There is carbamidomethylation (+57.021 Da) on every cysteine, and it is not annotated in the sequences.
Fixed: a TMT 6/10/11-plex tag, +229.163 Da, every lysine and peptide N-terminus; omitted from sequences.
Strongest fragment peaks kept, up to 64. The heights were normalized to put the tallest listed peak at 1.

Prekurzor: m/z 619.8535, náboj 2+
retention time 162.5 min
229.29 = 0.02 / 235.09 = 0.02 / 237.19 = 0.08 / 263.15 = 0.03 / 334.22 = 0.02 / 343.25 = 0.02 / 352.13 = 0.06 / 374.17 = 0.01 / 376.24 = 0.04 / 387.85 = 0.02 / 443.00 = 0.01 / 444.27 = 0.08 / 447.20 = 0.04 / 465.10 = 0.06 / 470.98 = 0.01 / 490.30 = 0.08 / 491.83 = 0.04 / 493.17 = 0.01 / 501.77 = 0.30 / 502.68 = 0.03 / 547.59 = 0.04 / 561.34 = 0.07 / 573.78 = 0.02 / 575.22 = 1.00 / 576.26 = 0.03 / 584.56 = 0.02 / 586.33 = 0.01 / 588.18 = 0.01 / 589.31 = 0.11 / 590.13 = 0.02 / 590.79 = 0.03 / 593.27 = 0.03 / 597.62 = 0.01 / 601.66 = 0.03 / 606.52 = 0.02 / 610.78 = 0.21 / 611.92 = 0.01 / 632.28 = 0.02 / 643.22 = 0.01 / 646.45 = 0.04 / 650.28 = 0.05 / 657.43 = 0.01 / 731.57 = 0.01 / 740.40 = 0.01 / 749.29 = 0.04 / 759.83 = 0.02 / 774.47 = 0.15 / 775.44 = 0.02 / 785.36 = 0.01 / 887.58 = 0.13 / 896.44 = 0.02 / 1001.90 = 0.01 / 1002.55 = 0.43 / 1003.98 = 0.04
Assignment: LFVGQLDFA, 0.99
Calculated mass: 1237.6910 Da
Intensity explained: 46%
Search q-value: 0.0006
Protein's organism: Paratrimastix pyriformis
Neutral mass: 1237.692 Da
Peptide ends: one end was not made by the enzyme
Residues the ladder does not order: F8-A9
Interpreted peaks: 237.19 y2, 343.25 b1, 352.13 y3, 447.20 y4-H2O, 465.10 y4, 490.30 b2, 561.34 a3, 589.31 b3, 590.13 b3 M+1, 593.27 y5, 610.78 precursor-H2O++, 632.28 y6-H2O, 646.45 b4, 650.28 y6, 749.29 y7, 774.47 b5, 775.44 b5 M+1, 887.58 b6, 896.44 y8, 1002.55 b7

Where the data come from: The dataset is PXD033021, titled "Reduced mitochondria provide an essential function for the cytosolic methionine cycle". The origin of the sample is Paratrimastix pyriformis. The sample: material: cells; tmt channels: differential centrifugation subcellular fractions (LOPIT). Cleaved with trypsin. Mass spectrometer Orbitrap Fusion, fragmentation CID. Expect fragment mass errors of up to 0.5 m/z.